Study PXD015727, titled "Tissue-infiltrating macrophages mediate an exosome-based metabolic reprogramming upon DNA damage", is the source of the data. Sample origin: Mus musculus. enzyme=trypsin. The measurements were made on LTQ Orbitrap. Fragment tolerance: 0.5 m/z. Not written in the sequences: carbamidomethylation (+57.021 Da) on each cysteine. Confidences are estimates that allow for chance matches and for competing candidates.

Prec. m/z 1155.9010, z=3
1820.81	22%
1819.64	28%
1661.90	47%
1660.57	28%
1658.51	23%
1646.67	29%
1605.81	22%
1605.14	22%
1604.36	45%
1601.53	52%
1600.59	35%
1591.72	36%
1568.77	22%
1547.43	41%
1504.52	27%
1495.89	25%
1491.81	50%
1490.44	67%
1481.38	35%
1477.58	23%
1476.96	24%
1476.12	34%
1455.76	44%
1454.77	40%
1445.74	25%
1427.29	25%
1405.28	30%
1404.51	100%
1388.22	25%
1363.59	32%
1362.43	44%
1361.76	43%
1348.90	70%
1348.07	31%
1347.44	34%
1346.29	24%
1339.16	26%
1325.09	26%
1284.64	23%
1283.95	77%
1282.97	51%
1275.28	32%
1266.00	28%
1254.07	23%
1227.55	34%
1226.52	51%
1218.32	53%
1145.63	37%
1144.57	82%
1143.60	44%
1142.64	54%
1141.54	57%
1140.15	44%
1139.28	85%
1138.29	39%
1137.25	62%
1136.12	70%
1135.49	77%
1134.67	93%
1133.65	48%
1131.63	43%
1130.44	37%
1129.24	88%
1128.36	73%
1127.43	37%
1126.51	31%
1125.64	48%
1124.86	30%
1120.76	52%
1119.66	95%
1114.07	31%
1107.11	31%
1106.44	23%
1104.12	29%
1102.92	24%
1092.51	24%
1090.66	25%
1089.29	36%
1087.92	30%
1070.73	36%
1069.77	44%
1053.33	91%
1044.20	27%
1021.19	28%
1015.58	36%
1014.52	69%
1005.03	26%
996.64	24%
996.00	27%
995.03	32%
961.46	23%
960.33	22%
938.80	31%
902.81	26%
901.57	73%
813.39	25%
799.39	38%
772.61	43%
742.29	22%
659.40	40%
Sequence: HEEM(+15.99)AQAFEEWNKTELDSFLIEITANILK (confidence 99%)
Formula: C155H237N37O51S | Monoisotopic mass: 3464.6810 Da | Mass error: +0.1 ppm | Intensity explained: 29% | Bond coverage: 19 of 28 | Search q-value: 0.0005 | Taxon: Mus musculus | Neutral mass: 3464.681 Da | Order not fixed by the main ion series: H1-E2, E3-Q6, N12-K13, T14-E15, L16-D17, S18-F19
Identified fragments:
ion	m/z
y6	659.40
b6	742.29
y7	772.61
b7	813.39
y8	901.57
b15++	938.80
b8	960.33
y9-H2O	996.64
y9	1014.52
y9 13C	1015.58
b17++	1053.33
b9	1089.29
y19++	1124.86
y10	1127.43
b10	1218.32
b20++	1226.52
y21++	1254.07
b21++	1282.97
b22++	1347.44
y12	1361.76
b11	1404.51
b24-H2O++	1445.74
b24++	1454.77
b25++	1490.44
b26++	1547.43
y27++	1600.59
b13	1646.67
b28++	1660.57